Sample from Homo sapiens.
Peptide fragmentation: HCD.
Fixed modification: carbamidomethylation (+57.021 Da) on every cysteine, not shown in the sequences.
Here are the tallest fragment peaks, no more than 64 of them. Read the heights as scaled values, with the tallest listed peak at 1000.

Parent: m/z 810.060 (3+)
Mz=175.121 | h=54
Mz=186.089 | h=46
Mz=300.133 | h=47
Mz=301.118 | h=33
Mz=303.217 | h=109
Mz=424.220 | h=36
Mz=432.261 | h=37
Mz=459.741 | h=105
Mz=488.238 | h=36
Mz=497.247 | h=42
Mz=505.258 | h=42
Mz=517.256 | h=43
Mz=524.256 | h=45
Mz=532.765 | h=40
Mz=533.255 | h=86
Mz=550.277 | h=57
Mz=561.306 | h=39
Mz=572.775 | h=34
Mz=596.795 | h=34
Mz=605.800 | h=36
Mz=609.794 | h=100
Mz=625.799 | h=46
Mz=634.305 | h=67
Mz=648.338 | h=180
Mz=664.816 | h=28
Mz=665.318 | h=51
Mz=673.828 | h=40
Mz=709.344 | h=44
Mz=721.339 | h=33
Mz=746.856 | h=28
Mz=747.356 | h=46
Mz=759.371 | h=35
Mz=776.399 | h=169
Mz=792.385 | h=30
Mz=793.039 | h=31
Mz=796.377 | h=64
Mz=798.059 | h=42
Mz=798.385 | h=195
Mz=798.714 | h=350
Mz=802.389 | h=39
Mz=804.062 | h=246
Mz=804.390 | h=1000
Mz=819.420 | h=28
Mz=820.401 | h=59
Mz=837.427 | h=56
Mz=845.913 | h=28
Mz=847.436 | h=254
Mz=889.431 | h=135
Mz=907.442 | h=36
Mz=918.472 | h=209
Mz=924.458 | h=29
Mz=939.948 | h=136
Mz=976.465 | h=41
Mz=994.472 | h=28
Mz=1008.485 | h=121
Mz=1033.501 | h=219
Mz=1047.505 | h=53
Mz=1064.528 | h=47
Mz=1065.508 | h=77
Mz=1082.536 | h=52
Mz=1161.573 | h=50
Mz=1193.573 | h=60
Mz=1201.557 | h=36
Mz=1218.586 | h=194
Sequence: QGNLHTSVSSAQGQDAAQSEEKR
Probability correct: 99%
Mods: none | Formula: C96H158N34O40 | Calculated monoisotopic mass: 2427.1375 Da | Explained intensity: 84% | Bonds covered: 21 of 22 | Protein match: Cornulin (CRNN, Q9UBG3) | Taxon: Homo sapiens | Precursor neutral mass: 2427.158 Da | Order not shown by the fragments: Q1-G2
Assignments:
Mz=175.121 | h=54 | ion=y1
Mz=186.089 | h=46 | ion=b2
Mz=300.133 | h=47 | ion=b3
Mz=301.118 | h=33 | ion=GQD internal
Mz=303.217 | h=109 | ion=y2
Mz=424.220 | h=36 | ion=y7++
Mz=432.261 | h=37 | ion=y3
Mz=459.741 | h=105 | ion=y8++
Mz=488.238 | h=36 | ion=unknown
Mz=497.247 | h=42 | ion=b10-H2O++
Mz=505.258 | h=42 | ion=unknown
Mz=517.256 | h=43 | ion=y9++
Mz=524.256 | h=45 | ion=unknown
Mz=532.765 | h=40 | ion=b11-H2O++
Mz=533.255 | h=86 | ion=b5-NH3
Mz=550.277 | h=57 | ion=b5
Mz=561.306 | h=39 | ion=y4
Mz=572.775 | h=34 | ion=y10-NH3++
Mz=596.795 | h=34 | ion=b12-H2O++
Mz=605.800 | h=36 | ion=b12++
Mz=609.794 | h=100 | ion=y11++
Mz=625.799 | h=46 | ion=b13-NH3++
Mz=634.305 | h=67 | ion=b13++
Mz=648.338 | h=180 | ion=y5
Mz=664.816 | h=28 | ion=y12-H2O++
Mz=665.318 | h=51 | ion=y12-NH3++
Mz=673.828 | h=40 | ion=y12++
Mz=709.344 | h=44 | ion=y13++
Mz=721.339 | h=33 | ion=b7-NH3
Mz=746.856 | h=28 | ion=b15-H2O++
Mz=747.356 | h=46 | ion=b15-H2O++ iso1
Mz=759.371 | h=35 | ion=y6-NH3
Mz=776.399 | h=169 | ion=y6
Mz=792.385 | h=30 | ion=unknown
Mz=793.039 | h=31 | ion=unknown
Mz=796.377 | h=64 | ion=y15++
Mz=798.059 | h=42 | ion=unknown
Mz=798.385 | h=195 | ion=unknown
Mz=798.714 | h=350 | ion=unknown
Mz=802.389 | h=39 | ion=unknown
Mz=804.062 | h=246 | ion=prec-H2O+++
Mz=804.390 | h=1000 | ion=prec-NH3+++
Mz=819.420 | h=28 | ion=b8-H2O
Mz=820.401 | h=59 | ion=b8-NH3
Mz=837.427 | h=56 | ion=b8
Mz=845.913 | h=28 | ion=y16++
Mz=847.436 | h=254 | ion=y7
Mz=889.431 | h=135 | ion=y17++
Mz=907.442 | h=36 | ion=b9-NH3
Mz=918.472 | h=209 | ion=y8
Mz=924.458 | h=29 | ion=b9
Mz=939.948 | h=136 | ion=y18++
Mz=976.465 | h=41 | ion=unknown
Mz=994.472 | h=28 | ion=b10-NH3
Mz=1008.485 | h=121 | ion=y19++
Mz=1033.501 | h=219 | ion=y9
Mz=1047.505 | h=53 | ion=unknown
Mz=1064.528 | h=47 | ion=b11-H2O
Mz=1065.508 | h=77 | ion=b11-NH3
Mz=1082.536 | h=52 | ion=b11
Mz=1161.573 | h=50 | ion=y10
Mz=1193.573 | h=60 | ion=b12-NH3
Mz=1201.557 | h=36 | ion=y11-NH3
Mz=1218.586 | h=194 | ion=y11